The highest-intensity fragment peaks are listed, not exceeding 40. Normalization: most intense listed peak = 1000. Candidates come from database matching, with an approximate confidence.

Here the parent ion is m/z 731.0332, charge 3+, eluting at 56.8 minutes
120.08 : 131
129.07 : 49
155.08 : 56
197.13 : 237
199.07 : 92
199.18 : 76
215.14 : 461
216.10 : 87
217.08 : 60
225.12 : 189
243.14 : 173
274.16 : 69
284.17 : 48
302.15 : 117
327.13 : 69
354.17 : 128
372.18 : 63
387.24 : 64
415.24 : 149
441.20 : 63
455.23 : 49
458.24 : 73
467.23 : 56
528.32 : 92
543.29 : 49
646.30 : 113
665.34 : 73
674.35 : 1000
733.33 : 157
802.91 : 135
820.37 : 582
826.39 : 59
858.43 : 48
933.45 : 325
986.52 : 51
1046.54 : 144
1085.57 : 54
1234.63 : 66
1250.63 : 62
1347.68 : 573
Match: EIESQGSIPGFLISSGMSSHK - very high
Modifications: none
Elemental formula: C94H151N25O33S
Calculated mass: 2190.0627 Da
Mass error: +6.9 ppm
From protein: Transcription initiation factor TFIID subunit 7-like (TAF7L, Q5H9L4)
Protein positions: 290-310
Precursor neutral mass: 2190.078 Da
Order not fixed by the main ion series: E1-I2, S4-Q5, G6-I8, G10-F11, G16-M17, H20-K21
Peak labels: immonium F = 120.08 | internal PG = 155.08 | internal ES-H2O = 199.07 | a2 = 215.14 | internal SQ = 216.10 | internal ES = 217.08 | b2-H2O = 225.12 | b2 = 243.14 | y2 = 284.17 | internal PGF = 302.15 | b3-H2O = 354.17 | b3 = 372.18 | internal IPGF = 415.24 | b4-H2O = 441.20 | y4 = 458.24 | y9^2 = 467.23 | internal PGFLI = 528.32 | y6 = 646.30 | y13-H2O^2 = 665.34 | y13^2 = 674.35 | y7 = 733.33 | y16^2 = 802.91 | y8 = 820.37 | b8-H2O = 826.39 | y17-NH3^2 = 858.43 | y9 = 933.45 | y10 = 1046.54 | y12 = 1250.63 | y13 = 1347.68

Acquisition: The sample was sourced from Homo sapiens. Protease for the digest: trypsin. Acquired with HCD fragmentation.